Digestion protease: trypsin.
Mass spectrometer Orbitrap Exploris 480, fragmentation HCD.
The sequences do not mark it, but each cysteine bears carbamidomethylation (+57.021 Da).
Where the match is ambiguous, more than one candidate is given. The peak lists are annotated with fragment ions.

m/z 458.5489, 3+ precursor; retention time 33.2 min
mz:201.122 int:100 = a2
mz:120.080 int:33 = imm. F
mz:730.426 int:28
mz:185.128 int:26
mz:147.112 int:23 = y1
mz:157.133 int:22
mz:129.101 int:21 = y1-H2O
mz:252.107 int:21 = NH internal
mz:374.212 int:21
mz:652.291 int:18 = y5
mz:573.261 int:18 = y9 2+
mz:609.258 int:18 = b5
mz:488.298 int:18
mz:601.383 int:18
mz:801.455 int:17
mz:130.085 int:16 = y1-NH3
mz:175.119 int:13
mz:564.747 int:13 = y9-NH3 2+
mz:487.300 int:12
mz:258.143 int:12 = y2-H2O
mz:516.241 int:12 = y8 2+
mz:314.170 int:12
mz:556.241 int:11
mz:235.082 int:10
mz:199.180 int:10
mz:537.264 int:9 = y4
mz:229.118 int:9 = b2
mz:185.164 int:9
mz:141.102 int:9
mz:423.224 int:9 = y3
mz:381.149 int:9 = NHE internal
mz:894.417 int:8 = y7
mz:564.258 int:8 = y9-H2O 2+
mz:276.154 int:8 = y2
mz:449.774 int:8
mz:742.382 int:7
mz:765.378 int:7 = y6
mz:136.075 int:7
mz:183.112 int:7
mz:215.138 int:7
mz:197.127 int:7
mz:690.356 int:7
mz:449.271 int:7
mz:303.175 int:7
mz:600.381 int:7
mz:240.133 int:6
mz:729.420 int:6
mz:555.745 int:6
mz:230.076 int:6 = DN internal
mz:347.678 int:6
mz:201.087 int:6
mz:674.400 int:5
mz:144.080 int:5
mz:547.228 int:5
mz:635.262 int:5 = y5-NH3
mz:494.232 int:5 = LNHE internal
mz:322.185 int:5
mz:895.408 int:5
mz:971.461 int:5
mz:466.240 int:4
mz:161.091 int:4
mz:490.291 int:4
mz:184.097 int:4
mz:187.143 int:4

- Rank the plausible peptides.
  - DLNHEIDNFEK	0.99

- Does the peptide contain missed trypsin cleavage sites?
  No, none.

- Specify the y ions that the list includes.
  y1, y2, y3, y4, y5, y6, y7, y8 and y9.

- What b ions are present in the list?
  b2 and b5.

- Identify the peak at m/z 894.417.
  m/z 894.417 corresponds to y7, i.e. the last 7 residues (EIDNFEK), charge 1+.